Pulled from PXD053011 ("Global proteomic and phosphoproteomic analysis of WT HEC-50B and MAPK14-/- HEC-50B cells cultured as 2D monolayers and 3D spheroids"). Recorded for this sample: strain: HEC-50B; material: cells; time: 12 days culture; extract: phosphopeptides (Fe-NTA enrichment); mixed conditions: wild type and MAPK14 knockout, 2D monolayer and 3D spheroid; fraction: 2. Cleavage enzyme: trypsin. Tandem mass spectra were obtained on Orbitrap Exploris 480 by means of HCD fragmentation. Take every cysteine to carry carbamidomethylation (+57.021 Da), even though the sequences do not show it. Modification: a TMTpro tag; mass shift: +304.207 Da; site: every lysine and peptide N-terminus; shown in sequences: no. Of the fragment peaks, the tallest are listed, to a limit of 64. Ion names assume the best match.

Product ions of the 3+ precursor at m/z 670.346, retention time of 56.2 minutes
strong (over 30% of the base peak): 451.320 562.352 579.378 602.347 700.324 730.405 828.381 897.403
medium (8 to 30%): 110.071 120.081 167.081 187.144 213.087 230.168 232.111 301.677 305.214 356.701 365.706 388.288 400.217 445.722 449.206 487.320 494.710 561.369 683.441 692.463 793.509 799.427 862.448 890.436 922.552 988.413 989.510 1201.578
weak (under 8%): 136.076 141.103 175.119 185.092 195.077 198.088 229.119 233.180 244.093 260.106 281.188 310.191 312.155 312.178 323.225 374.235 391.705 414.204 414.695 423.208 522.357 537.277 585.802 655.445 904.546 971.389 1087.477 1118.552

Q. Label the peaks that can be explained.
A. 451.320: y1 +K; 579.378: y2 +Q; 692.463: y3 +L; 793.509: y4 +T; 922.552: y5 +E; 700.324: b3 +S[+79.9663]LD; 828.381: b4 +Q; 988.413: b5 +C; 1087.477: b6 +V; 561.369: y2-H2O; 562.352: y2-NH3; 904.546: y5-H2O; 487.320: b2-H3PO4; 602.347: b3-H3PO4; 730.405: b4-H3PO4; 890.436: b5-H3PO4; 971.389: b5-NH3; 989.510: b6-H3PO4; 1118.552: b7-H3PO4; 229.119: int. LD; 232.111: int. CV-CO; 244.093: int. DQ; 260.106: int. CV; 305.214: tag ion

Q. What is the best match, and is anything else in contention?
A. S[+79.9663]LDQCVETLQK
Probability: 0.99